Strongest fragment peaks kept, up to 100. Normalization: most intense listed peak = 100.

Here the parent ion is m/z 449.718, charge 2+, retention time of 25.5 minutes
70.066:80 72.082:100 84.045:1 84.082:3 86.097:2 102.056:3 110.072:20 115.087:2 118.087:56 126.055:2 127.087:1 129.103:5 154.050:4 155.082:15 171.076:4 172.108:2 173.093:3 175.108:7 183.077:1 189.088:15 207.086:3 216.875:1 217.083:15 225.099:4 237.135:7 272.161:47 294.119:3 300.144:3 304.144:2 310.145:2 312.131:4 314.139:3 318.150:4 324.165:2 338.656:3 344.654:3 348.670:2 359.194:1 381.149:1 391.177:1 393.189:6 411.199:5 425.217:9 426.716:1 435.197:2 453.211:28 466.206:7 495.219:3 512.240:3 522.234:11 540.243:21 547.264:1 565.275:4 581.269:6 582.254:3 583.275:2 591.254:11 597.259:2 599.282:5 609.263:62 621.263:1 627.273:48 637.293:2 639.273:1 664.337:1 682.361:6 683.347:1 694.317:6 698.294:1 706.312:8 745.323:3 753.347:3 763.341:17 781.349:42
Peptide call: SEVHSSPGV
Confidence: 99%
Other contenders: n/a
Modifications: none
Theoretical neutral mass: 897.4192 Da
Source protein: Necdin (NDN, Q99608)
Taxon: Homo sapiens
Precursor neutral mass: 897.421 Da
Residues the ladder does not order: S1-E2, V3-H4
Assigned peaks: imm V (72.082); imm P (70.066); b6-H2O (609.263); y1 (118.087); b6 (627.273); y3 (272.161); b8 (781.349); b4 (453.211); b5 (540.243); imm H (110.072); b8-H2O (763.341); a2 (189.088); internal-PG (155.082); b2 (217.083); b5-H2O (522.234); a4 (425.217); b7-H2O (706.312); internal-VH (237.135); y2 (175.108); y7 (682.361); a6 (599.282); internal-VHSS (411.199); internal-HS (225.099); internal-HSS (312.131); y6-H2O (565.275); imm E (102.056); b6++ (314.139); internal-HSS-H2O (294.119); internal-HS-H2O (207.086); internal-VHS (324.165); b4-H2O (435.197); internal-PG-CO (127.087); b8++ (391.177); y7-H2O (664.337); y4 (359.194); imm E-H2O (84.045)

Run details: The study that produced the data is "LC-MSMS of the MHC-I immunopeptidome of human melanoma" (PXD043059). Origin (species): Homo sapiens. Sample conditions: extract: MHC class I immunoprecipitated peptides. The spectra come from peptides that were not subjected to protease digestion. What were the spectra measured on? orbitrap.